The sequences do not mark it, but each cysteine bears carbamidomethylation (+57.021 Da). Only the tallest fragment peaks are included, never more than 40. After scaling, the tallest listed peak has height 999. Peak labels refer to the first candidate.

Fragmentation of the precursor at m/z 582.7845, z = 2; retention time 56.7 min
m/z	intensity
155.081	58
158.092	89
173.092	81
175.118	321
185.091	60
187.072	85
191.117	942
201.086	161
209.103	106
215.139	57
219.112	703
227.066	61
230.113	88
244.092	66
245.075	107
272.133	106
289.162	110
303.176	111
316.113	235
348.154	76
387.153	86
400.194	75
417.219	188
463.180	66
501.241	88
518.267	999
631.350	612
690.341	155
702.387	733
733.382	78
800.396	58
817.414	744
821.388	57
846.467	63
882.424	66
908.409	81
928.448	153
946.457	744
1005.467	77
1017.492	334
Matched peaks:
175.118	y(1)
289.162	y(2)
417.219	y(3)
518.267	y(4)
631.350	y(5)
702.387	y(6)
817.414	y(7)
946.457	y(8)
1017.492	y(9)
219.112	b(2)
348.154	b(3)
463.180	b(4)
158.092	y(1)-NH3
272.133	y(2)-NH3
400.194	y(3)-NH3
501.241	y(4)-NH3
928.448	y(8)-H2O
191.117	a(2)
173.092	internal AE-CO
187.072	internal DA
201.086	internal AE
215.139	internal IT
227.066	internal ED-H2O
230.113	internal TQ
245.075	internal ED
316.113	internal AED
387.153	internal AEDA
Sequences that fit: {"FAEDAITQNR": "99%"}
PTMs: none
Calculated mass: 1163.5571 Da
Precursor error: -2.3 ppm
Explained intensity: 89%
Backbone bonds with an ion: 9 of 9
Protein: Oxidoreductase, aldo/keto reductase family (SPOA0345, Q5LKN6)
Organism: Ruegeria pomeroyi

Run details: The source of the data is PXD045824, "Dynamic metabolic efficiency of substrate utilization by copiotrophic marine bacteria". Organisms in this study: Alteromonas macleodii and Ruegeria pomeroyi DSS-3. The sample: strain: DSS-3; material: cells; medium: acetate. Enzyme: trypsin. For these measurements the instrument was Orbitrap Fusion.